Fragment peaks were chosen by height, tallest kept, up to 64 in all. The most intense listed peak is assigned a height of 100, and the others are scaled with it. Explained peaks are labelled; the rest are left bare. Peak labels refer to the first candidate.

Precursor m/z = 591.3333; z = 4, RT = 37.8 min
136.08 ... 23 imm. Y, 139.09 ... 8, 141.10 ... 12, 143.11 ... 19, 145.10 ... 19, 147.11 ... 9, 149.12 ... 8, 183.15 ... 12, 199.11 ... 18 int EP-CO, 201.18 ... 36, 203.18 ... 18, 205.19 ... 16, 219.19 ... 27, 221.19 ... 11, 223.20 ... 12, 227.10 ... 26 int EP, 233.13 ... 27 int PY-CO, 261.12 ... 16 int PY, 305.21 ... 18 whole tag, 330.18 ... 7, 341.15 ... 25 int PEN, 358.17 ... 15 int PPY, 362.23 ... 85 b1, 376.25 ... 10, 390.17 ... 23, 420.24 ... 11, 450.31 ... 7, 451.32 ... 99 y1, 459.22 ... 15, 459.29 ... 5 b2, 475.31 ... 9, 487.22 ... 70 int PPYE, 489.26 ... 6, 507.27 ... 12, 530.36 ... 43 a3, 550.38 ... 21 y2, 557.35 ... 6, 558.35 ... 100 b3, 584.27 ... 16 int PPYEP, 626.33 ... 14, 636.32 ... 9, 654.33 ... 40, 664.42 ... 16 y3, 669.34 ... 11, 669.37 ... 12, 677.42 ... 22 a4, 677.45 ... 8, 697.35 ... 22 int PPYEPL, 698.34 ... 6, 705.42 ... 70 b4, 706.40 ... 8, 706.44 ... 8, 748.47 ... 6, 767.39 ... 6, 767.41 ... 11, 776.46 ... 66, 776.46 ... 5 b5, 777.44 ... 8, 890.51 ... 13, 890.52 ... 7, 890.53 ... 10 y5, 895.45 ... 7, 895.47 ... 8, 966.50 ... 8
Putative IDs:
- (itraq8)-GPVFAPPYEPLPENVK(itraq8) (confidence 99%)
Mods: an iTRAQ 8-plex tag on the N-terminus and an iTRAQ 8-plex tag on K16
Explained intensity: 57%
Bonds covered: 9 of 15
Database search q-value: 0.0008
From protein: DNA topoisomerase I (TOP1, A0ABI7ZFF4)
Residues: 226-241
Measured neutral mass: 2361.304 Da

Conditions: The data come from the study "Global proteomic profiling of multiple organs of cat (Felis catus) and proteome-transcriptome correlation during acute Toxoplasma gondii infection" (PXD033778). Sample source (organism): Felis catus. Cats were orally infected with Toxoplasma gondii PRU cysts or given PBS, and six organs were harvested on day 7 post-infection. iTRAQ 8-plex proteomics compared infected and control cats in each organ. Recorded for this sample: time: 7 days post-infection. Cleavage enzyme: trypsin. Acquisition instrument: TripleTOF 5600.